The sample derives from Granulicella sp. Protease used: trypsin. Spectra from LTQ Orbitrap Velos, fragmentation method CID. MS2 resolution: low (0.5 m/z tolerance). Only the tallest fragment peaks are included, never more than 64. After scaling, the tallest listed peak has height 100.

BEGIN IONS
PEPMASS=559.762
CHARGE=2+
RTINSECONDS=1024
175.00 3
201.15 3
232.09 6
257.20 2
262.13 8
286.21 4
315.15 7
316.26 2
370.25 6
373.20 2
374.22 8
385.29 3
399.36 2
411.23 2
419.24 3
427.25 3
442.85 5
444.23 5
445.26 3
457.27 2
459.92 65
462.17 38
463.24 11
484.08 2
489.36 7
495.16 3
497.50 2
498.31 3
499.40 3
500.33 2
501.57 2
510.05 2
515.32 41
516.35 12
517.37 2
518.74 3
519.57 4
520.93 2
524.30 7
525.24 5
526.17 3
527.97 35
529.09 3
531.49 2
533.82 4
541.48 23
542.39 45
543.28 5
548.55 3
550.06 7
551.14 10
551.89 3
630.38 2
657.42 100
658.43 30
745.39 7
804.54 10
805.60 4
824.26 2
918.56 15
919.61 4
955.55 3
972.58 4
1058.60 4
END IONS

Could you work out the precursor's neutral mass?
M = (m/z − 1.00728) × 2 = 1117.509 Da.

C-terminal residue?
Lysine [K].

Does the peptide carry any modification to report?
Yes, the peptide has oxidation on M4.

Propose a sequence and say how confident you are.
AENM(ox)PADNIK (99%)

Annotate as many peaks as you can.
374.22 [y3] | 489.36 [y4] | 657.42 [y6] | 804.54 [y7] | 918.56 [y8] | 459.92 [y8²⁺] | 201.15 [b2] | 315.15 [b3] | 462.17 [b4] | 630.38 [b6] | 745.39 [b7] | 972.58 [b9] | 515.32 [y9-H2O²⁺] | 444.23 [b4-H2O] | 541.48 [b5-H2O] | 955.55 [b9-NH3] | 551.14 [precursor-H2O²⁺] | 463.24 [b4 M+1] | 658.43 [y6 M+1] | 805.60 [y7 M+1] | 919.61 [y8 M+1]